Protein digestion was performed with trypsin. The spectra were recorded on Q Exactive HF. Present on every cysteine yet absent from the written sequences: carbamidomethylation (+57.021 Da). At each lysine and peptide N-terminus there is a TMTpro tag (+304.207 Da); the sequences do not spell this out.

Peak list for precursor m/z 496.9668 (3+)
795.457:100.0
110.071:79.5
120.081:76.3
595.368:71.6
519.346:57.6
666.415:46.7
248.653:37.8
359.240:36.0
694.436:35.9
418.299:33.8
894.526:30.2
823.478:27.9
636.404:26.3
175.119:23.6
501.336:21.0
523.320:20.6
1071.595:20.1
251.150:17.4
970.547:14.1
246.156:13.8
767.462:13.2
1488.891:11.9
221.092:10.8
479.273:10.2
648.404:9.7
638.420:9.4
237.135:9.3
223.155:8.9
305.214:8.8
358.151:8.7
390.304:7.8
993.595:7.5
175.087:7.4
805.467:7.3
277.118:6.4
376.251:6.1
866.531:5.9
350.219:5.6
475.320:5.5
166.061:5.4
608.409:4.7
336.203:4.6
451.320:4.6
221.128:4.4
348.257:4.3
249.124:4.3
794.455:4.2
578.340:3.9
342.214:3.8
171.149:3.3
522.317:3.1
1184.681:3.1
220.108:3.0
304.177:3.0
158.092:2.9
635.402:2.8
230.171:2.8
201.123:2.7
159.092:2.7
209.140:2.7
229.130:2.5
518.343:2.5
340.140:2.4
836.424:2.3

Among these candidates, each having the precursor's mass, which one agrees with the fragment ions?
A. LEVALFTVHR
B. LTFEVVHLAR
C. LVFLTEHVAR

B

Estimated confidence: almost certain, 99%
Annotation:
  110.07 H immonium
  120.08 F immonium
  158.09 y1-NH3
  175.12 y1
  209.14 int(VH-CO)
  221.13 int(TF-CO)
  223.16 int(HL-CO)
  229.13 y2-NH3
  237.14 int(VH)
  246.16 y2
  248.65 y4^2+
  249.12 int(TF)
  251.15 int(HL)
  277.12 int(FE)
  305.21 intact tag
  336.20 int(VVH)
  342.21 y3-NH3
  350.22 int(VHL)
  359.24 y3
  390.30 a1
  418.30 b1
  479.27 y4-NH3
  501.34 b2-H2O
  519.35 b2
  578.34 y5-NH3
  595.37 y5
  638.42 a3
  648.40 b3-H2O
  666.42 b3
  694.44 y6
  767.46 a4
  795.46 b4
  805.47 y7-H2O
  823.48 y7
  866.53 a5
  894.53 b5
  970.55 y8
  993.60 b6
  1071.60 y9
  1488.89 parent